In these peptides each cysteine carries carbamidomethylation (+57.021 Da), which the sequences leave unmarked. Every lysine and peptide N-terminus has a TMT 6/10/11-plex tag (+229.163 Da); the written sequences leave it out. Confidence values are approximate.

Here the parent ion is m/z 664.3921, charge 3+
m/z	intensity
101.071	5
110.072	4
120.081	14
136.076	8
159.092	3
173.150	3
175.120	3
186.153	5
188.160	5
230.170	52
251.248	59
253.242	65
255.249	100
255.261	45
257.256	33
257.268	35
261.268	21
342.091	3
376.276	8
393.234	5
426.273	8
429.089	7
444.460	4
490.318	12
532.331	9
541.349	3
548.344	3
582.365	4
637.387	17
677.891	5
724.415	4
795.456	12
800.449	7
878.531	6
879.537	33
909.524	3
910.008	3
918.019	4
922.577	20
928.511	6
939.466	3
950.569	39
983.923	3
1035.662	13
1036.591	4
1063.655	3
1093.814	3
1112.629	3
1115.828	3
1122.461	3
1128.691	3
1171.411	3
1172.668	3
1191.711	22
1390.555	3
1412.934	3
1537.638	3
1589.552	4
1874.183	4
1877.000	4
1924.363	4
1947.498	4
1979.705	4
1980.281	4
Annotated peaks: 101.07 Q immonium, 120.08 F immonium, 136.08 Y immonium, 230.17 whole tag, 376.28 y1, 393.23 b1, 490.32 y2, 532.33 b5^2, 637.39 y3, 677.89 b7^2, 800.45 y4, 879.54 b3, 922.58 a4, 928.51 y5, 950.57 b4, 1035.66 a5, 1063.66 b5, 1112.63 y7, 1191.71 b6
Top hit: YKEAIQYFNK (near certain, 99%)
PTMs: only the fixed ones; Calculated monoisotopic mass: 1990.1496 Da; Share of listed intensity explained: 36%; Bond coverage: 8 of 9; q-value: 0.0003; Source protein: Stress-induced-phosphoprotein 1 (A0A3Q2DAR3); Position in protein: 316-325; Order not shown by the fragments: K2-E3

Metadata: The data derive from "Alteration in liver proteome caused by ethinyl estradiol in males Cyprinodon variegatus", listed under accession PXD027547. Source species: Cyprinodon variegatus. Conditions of this sample: run type: fraction series; material: liver; sex: male; TMT mix: 5 ethinyl estradiol 100 ng/L pools and 5 solvent control (DMSO) pools; time: 7 days exposure. Proteins were proteolysed with trypsin. Data were collected on LTQ Orbitrap Elite.